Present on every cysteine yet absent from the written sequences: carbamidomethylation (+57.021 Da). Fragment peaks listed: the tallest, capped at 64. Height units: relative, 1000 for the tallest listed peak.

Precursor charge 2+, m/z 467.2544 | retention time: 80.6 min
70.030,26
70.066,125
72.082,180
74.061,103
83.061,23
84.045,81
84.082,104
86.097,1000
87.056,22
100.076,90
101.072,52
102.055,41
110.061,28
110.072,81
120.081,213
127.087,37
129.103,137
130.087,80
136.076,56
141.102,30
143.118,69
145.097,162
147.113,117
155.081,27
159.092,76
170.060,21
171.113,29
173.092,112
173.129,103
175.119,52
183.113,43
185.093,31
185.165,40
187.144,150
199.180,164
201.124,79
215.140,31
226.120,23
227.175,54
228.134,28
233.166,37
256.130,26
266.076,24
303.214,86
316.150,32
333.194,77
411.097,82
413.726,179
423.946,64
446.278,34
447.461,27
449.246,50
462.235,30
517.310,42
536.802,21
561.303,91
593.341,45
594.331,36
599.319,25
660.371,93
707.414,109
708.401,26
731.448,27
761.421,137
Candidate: ATTVDIWK
Estimated confidence: very high
Could also be: none
Modifications: none; Precursor error: -2.7 ppm; Explained intensity: 53%; Backbone bonds with an ion: 6 of 7; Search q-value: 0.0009; Protein match: eIF-2-alpha kinase activator GCN1 (GCN1, P33892); Residues: 1847-1854; Order taken from the database: A1-T2
Fragment matches: 72.082 [immonium V], 74.061 [immonium T], 84.082 [immonium K-17], 86.097 [immonium L/I], 129.103 [y1-18], 130.087 [y1-17], 145.097 [a2], 147.113 [y1], 155.081 [b2-18], 159.092 [immonium W], 173.092 [b2], 173.129 [int(TV-28)], 183.113 [int(TV-18)], 201.124 [int(TV)], 256.130 [b3-18], 316.150 [int(TVD)], 333.194 [y2], 446.278 [y3], 561.303 [y4], 660.371 [y5], 761.421 [y6]

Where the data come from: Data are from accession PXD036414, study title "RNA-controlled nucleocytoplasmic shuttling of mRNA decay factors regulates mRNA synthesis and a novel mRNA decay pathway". The specimen is from Saccharomyces cerevisiae. Sample conditions: treatment: anti-FLAG pull-down (bait Xrn1-FLAG); extract: SDS-PAGE in-gel tryptic digest. The peptides result from digestion with trypsin. Spectra were recorded on Q Exactive using HCD fragmentation.